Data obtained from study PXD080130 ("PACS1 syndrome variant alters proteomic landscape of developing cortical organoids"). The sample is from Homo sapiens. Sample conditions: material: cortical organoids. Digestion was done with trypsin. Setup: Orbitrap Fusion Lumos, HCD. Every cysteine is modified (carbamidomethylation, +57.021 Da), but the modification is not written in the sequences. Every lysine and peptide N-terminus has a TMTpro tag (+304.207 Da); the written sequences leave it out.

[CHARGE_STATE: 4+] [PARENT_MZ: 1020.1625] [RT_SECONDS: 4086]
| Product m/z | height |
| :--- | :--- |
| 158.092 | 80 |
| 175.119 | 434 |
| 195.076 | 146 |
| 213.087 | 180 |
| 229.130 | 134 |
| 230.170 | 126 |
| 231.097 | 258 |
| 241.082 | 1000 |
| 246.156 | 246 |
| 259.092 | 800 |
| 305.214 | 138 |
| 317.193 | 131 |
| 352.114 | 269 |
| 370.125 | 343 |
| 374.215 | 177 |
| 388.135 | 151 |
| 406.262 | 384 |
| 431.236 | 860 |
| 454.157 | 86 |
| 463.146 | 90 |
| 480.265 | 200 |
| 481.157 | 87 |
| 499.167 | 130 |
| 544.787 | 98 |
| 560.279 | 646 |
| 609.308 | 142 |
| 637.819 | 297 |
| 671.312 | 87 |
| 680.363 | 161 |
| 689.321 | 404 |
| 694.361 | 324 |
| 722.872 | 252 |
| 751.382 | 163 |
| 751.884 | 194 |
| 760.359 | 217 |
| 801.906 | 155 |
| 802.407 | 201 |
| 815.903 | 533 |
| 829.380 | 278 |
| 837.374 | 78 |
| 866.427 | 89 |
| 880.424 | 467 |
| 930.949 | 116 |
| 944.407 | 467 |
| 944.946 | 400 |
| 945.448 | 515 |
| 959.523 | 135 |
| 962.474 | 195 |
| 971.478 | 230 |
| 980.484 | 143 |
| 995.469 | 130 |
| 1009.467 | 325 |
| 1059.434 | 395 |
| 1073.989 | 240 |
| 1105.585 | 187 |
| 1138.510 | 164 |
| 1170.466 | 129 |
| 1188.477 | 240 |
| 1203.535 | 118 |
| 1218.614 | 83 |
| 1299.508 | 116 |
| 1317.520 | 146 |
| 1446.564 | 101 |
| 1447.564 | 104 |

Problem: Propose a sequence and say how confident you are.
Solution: TPQRGDEEGLGGEEEEEEEEEEEDDS[Phospho]AEEGGAAR
Chance of being right: 0.99

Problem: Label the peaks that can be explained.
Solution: 175.119 is y1 | 246.156 is y2 | 317.193 is y3 | 374.215 is y4 | 431.236 is y5 | 560.279 is y6 | 689.321 is y7 | 760.359 is y8 | 406.262 is b1 | 959.523 is b6 | 480.265 is b6++ | 544.787 is b7++ | 609.308 is b8++ | 637.819 is b9++ | 694.361 is b10++ | 722.872 is b11++ | 751.382 is b12++ | 815.903 is b13++ | 880.424 is b14++ | 944.946 is b15++ | 1009.467 is b16++ | 1073.989 is b17++ | 1138.510 is b18++ | 158.092 is y1-NH3 | 229.130 is y2-NH3 | 671.312 is y7-H2O | 829.380 is y9-H3PO4 | 944.407 is y10-H3PO4 | 1059.434 is y11-H3PO4 | 1188.477 is y12-H3PO4 | 1317.520 is y13-H3PO4 | 1446.564 is y14-H3PO4 | 231.097 is int(EE-CO) | 241.082 is int(EE-H2O) | 259.092 is int(EE) | 370.125 is int(EEE-H2O) | 388.135 is int(EEE) | 305.214 is tag ion | 751.884 is b12++ isotope | 945.448 is b15++ isotope | 1447.564 is y14-H3PO4 isotope